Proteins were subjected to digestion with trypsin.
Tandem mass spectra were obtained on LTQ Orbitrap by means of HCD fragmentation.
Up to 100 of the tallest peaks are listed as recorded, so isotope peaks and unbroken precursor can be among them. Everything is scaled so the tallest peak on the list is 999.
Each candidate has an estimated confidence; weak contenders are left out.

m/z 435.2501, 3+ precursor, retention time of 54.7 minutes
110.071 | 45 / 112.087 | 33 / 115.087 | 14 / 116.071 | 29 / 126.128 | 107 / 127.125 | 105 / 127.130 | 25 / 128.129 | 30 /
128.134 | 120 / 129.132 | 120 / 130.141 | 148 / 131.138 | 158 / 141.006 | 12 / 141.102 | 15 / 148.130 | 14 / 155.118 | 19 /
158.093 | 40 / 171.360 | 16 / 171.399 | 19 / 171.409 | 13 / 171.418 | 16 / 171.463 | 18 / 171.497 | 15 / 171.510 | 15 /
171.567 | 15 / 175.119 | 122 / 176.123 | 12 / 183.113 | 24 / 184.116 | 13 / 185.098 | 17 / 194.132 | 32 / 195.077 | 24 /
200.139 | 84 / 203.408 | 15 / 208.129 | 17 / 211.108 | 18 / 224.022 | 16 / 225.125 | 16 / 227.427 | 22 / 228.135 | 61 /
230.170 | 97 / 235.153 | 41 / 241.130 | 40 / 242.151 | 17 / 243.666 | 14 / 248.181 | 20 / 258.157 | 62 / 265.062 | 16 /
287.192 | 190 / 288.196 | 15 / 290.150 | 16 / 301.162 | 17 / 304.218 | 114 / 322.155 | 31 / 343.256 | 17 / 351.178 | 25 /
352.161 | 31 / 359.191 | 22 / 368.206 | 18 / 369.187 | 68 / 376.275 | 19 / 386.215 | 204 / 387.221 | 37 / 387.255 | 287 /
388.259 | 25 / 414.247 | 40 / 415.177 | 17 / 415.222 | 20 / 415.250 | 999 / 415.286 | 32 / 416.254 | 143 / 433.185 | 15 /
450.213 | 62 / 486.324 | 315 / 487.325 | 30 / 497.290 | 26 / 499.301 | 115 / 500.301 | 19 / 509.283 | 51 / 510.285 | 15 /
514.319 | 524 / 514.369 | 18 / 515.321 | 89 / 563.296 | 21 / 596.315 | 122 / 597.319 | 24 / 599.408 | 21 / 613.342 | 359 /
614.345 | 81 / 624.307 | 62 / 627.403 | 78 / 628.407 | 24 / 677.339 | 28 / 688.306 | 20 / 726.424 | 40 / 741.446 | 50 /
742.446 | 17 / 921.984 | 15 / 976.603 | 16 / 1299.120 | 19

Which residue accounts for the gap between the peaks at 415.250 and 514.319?
Between the peaks lies a gap of 99.069, matching valine (V), for which the residue mass is 99.068.

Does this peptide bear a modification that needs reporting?
Yes, the peptide has a TMT 6/10/11-plex tag on the N-terminus and oxidation on M8.

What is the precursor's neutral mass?
Computed: 1302.728 Da. Method: (m/z − 1.00728) × 3.

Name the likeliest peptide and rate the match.
(tmt)-GQVLNIQM(ox)R (confidence 0.99)

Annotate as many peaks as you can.
175.119 (y1), 322.155 (y2), 450.213 (y3), 563.296 (y4), 677.339 (y5), 509.283 (y8 2+), 287.192 (b1), 415.250 (b2), 514.319 (b3), 627.403 (b4), 741.446 (b5), 158.093 (y1-NH3), 258.157 (y2-CH4SO), 386.215 (y3-CH4SO), 433.185 (y3-NH3), 499.301 (y4-CH4SO), 613.342 (y5-CH4SO), 726.424 (y6-CH4SO), 497.290 (b3-NH3), 387.255 (a2), 486.324 (a3), 599.408 (a4), 200.139 (int. QV-CO), 228.135 (int. QV), 242.151 (int. IQ), 112.087 (Imm-R-NH3), 230.170 (whole tag), 126.128 (tag reporter), 127.125 (tag reporter), 127.130 (tag reporter), 128.129 (tag reporter), 128.134 (tag reporter), 129.132 (tag reporter), 130.141 (tag reporter), 131.138 (tag reporter), 176.123 (y1 13C), 288.196 (b1 13C), 387.221 (y3-CH4SO 13C), 388.259 (a2 13C), 416.254 (b2 13C), 487.325 (a3 13C), 500.301 (y4-CH4SO 13C), 515.321 (b3 13C), 614.345 (y5-CH4SO 13C), 628.407 (b4 13C), 742.446 (b5 13C)

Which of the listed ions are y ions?
y1, y2, y3, y4, y5 and y8.

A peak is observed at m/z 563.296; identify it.
What appears at m/z 563.296 is y4, namely the last 4 residues (IQMR), charge 1+.

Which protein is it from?
Lupus La protein (SSB, P05455), residues 135 to 143.

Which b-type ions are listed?
b1, b2, b3, b4 and b5.